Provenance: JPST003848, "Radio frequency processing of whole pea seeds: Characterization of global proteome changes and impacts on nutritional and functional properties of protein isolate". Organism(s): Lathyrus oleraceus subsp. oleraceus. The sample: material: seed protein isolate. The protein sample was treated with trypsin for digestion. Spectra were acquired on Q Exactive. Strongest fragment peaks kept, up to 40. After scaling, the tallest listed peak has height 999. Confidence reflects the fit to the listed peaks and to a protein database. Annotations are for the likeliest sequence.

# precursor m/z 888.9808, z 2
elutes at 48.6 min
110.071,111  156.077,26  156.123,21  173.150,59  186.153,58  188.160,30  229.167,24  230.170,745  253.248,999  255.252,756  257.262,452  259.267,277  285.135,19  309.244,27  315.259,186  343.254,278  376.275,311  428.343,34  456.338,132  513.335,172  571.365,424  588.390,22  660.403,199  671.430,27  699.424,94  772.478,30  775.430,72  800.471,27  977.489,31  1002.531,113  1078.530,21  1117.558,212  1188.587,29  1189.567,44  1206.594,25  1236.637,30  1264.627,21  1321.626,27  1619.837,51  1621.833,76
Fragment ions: y1 +K(+229.16) = 376.275 | y2 +H = 513.335 | y3 +F = 660.403 | y4 +D = 775.430 | y6 +SD = 977.489 | y7 +T = 1078.530 | y8 +Q = 1206.594 | y9 +D = 1321.626 | b1 +(+229.16)-L = 343.254 | b2 +L = 456.338 | b3 +D = 571.365 | b4 +Q = 699.424 | b5 +T = 800.471 | b7 +SD = 1002.531 | b8 +D = 1117.558 | b9 +F = 1264.627 | y8-H2O = 1188.587 | y8-NH3 = 1189.567 | a1 = 315.259 | a2 = 428.343 | a4 = 671.430 | a5 = 772.478 | a9 = 1236.637 | internal FH = 285.135 | Imm-H = 110.071 | intact tag = 230.170
Top hit: (+229.16)-LLDQTSDDFHK(+229.16)
ID confidence: 0.99
Modifications: a TMT 6/10/11-plex tag on the N-terminus and a TMT 6/10/11-plex tag on K11 | Calculated mass: 1775.9460 Da | Protein match: Annexin (KIW84_056064, A0A9D4WX61) | Species: Pisum sativum | Measured neutral mass: 1775.947 Da | Order not fixed by the main ion series: S6-D7